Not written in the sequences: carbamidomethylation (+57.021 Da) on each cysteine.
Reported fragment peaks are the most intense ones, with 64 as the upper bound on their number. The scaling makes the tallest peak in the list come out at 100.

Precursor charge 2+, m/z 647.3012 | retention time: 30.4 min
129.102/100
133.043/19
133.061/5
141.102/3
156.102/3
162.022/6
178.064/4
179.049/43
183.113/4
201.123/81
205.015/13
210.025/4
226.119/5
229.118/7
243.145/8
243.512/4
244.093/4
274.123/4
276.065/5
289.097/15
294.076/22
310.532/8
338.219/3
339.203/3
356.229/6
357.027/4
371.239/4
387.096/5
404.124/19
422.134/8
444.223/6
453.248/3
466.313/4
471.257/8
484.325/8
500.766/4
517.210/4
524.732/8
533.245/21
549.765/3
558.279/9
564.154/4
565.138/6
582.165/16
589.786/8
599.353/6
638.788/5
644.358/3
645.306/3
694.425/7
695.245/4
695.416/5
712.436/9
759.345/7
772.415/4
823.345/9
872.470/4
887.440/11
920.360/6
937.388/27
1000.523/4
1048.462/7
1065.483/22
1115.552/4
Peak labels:
a2+ 201.123
y1+ 179.049
y7+ 937.388
y8+ 1065.483
y2+ 294.076
y8++ 533.245
y3-H2O+ 404.124
immonium C(cam) 133.043
y4+ 582.165
internal CQ 289.097
b6+ 712.436
b9++ 558.279
y6+ 823.345
y8-NH3++ 524.732
internal KN 243.145
y3+ 422.134
y9++ 589.786
b4+ 471.257
internal IKNK 484.325
b2+ 229.118
b6-H2O+ 694.425
y8-NH3+ 1048.462
y4-NH3+ 565.138
internal IKN 356.229
y7-NH3+ 920.360
b5+ 599.353
b6-NH3+ 695.416
precursor-NH3++ 638.788
y2-H2O+ 276.065
y4-H2O+ 564.154
b7+ 872.470
b8+ 1000.523
y5+ 695.245
b9+ 1115.552
internal ICQD 517.210
internal QD 244.093
internal KNK 371.239
internal IC 274.123
b8++ 500.766
b4-H2O+ 453.248
b9-NH3++ 549.765
b3-H2O+ 339.203
Sequence: DIKNKICQDC, 0.99
Modifications: only the fixed ones
Calculated mass: 1292.5853 Da
Mass error: +2.0 ppm
Share of listed intensity explained: 69%
Measured neutral mass: 1292.588 Da
Stretches of unproven order: none

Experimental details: Digested with Asp-N. For these measurements the instrument was Orbitrap Exploris 480 and fragmentation was done by HCD.